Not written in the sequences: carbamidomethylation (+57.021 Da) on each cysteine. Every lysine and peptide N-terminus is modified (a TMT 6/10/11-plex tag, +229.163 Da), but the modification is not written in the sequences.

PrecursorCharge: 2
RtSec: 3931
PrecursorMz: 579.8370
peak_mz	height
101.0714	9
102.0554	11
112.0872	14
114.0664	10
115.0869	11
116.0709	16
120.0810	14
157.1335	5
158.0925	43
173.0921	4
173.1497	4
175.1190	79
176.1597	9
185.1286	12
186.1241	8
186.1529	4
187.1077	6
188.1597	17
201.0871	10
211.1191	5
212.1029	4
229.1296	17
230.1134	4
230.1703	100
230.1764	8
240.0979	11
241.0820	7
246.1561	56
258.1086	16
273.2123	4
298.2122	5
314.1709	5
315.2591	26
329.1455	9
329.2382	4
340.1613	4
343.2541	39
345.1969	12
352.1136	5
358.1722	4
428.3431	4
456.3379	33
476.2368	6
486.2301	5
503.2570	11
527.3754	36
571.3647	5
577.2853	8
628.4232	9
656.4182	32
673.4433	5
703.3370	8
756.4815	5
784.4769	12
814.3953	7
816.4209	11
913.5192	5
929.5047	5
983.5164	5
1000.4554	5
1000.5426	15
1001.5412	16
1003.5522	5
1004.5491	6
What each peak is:
  175.1190 y1
  246.1561 y2
  503.2570 y4
  703.3370 y6
  816.4209 y7
  343.2541 b1
  456.3379 b2
  527.3754 b3
  656.4182 b4
  784.4769 b5
  913.5192 b6
  158.0925 y1-17
  229.1296 y2-17
  358.1722 y3-17
  486.2301 y4-17
  315.2591 a1
  428.3431 a2
  628.4232 a4
  756.4815 a5
  157.1335 int(LA-28)
  173.0921 int(AE-28)
  185.1286 int(LA)
  201.0871 int(AE)
  230.1134 int(EQ-28)
  240.0979 int(EQ-18)
  258.1086 int(EQ)
  314.1709 int(LAE)
  329.1455 int(AEQ)
  101.0714 immonium Q
  102.0554 immonium E
  112.0872 immonium R-17
  230.1703 intact tag
Best candidate: LLAEQEAR (almost certain, 99%)
Molecular formula: C47[13C]4H88N13[15N]O16
Share of listed intensity explained: 72%
Backbone bonds with an ion: 7 of 7
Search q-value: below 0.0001
Source protein: Cell division cycle 5, isoform A (Cdc5, Q9W0R0)
Location: 524-531
Organism: Drosophila melanogaster
Residues the ladder does not order: none

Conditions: organism=Drosophila melanogaster. Proteins were subjected to digestion with trypsin. Spectra were acquired by HCD fragmentation.